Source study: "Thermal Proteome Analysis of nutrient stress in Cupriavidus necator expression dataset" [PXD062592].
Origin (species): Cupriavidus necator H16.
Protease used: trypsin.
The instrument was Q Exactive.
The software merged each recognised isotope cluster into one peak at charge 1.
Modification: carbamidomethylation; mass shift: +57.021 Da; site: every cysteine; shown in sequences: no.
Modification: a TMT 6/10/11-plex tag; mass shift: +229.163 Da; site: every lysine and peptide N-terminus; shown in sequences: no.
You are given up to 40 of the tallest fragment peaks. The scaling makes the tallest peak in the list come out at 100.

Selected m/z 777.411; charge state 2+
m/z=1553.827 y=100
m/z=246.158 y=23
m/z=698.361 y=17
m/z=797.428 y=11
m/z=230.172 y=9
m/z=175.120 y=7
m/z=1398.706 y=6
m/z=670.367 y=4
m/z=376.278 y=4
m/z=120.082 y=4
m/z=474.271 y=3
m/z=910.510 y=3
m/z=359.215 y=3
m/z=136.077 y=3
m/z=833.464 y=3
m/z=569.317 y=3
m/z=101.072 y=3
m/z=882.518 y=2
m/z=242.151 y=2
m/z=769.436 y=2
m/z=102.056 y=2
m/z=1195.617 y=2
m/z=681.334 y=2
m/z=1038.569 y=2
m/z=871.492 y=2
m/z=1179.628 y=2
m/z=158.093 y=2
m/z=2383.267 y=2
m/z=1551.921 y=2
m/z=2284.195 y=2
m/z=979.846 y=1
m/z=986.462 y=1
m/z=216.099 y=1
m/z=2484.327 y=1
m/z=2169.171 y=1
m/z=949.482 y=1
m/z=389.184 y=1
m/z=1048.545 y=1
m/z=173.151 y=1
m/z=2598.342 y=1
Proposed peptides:
1) EFVEVFQAEAR | almost certain, 99%
Mods: only the fixed ones | Chemical formula: C68[13C]4H109N16[15N]O21 | Calculated monoisotopic mass: 1552.8088 Da | Explained intensity: 66% | Backbone bonds with an ion: 7 of 10 | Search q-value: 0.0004 | Protein: GMP synthase [glutamine-hydrolyzing] (guaA, Q0KA43) | Observed mass: 1552.807 Da
What each peak is: 1553.827 is precursor, 246.158 is y2, 230.172 is intact tag, 175.120 is y1, 120.082 is immonium F, 359.215 is b1, 833.464 is b5, 101.072 is immonium Q, 102.056 is immonium E, 1195.617 is y10, 1179.628 is b8, 158.093 is y1-NH3, 949.482 is y8, 1048.545 is y9